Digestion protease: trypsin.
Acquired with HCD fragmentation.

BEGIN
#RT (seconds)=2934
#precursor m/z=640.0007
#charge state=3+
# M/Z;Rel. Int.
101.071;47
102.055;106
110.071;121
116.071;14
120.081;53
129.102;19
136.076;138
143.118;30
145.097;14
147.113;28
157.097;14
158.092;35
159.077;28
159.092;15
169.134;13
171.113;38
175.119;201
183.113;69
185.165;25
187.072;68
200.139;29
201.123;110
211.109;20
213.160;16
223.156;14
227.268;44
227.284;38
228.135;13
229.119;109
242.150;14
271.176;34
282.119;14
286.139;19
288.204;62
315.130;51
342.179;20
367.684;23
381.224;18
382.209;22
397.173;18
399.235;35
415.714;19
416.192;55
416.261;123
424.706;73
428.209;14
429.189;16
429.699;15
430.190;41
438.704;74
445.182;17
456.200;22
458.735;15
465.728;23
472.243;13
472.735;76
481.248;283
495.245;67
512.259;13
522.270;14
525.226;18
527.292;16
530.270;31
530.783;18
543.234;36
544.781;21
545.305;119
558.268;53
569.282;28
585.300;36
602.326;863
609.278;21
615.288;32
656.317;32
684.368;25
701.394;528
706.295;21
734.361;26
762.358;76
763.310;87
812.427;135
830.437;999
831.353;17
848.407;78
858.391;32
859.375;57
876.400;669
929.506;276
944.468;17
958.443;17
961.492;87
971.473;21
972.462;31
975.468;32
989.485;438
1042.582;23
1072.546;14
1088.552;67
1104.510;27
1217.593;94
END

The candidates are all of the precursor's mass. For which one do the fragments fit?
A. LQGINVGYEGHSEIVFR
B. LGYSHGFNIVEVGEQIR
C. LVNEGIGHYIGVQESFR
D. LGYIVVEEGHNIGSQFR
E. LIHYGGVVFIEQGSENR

Final answer: B, LGYSHGFNIVEVGEQIR. Matches (b and y ions) = 2 for A, 20 for B, 2 for C, 2 for D and 2 for E.

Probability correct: 99%
Fragment annotation:
  101.071 imm Q
  102.055 imm E
  110.071 imm H
  120.081 imm F
  129.102 int. VG-CO
  136.076 imm Y
  143.118 a2
  157.097 int. VG
  158.092 y1-NH3
  159.077 int. GE-CO
  171.113 b2
  175.119 y1
  185.165 int. IV-CO
  187.072 int. GE
  200.139 int. NI-CO
  201.123 int. VE-CO
  211.109 int. VE-H2O
  213.160 int. IV
  228.135 int. NI
  229.119 int. VE
  242.150 int. QI
  271.176 y2-NH3
  282.119 int. SHG
  286.139 int. EVG
  288.204 y2
  315.130 int. GEQ
  399.235 y3-NH3
  416.261 y3
  429.189 int. SHGF
  429.699 b8-H2O^2
  430.190 b8-NH3^2
  438.704 b8^2
  445.182 int. GYSH
  456.200 int. HGFN
  495.245 b9^2
  527.292 y4-H2O
  530.270 a5
  544.781 b10^2
  545.305 y4
  558.268 b5
  585.300 y5-NH3
  602.326 y5
  615.288 b6
  684.368 y6-NH3
  701.394 y6
  734.361 a7
  762.358 b7
  812.427 y7-H2O
  830.437 y7
  848.407 a8
  858.391 b8-H2O
  859.375 b8-NH3
  876.400 b8
  929.506 y8
  961.492 a9
  971.473 b9-H2O
  972.462 b9-NH3
  989.485 b9
  1042.582 y9
  1088.552 b10
  1217.593 b11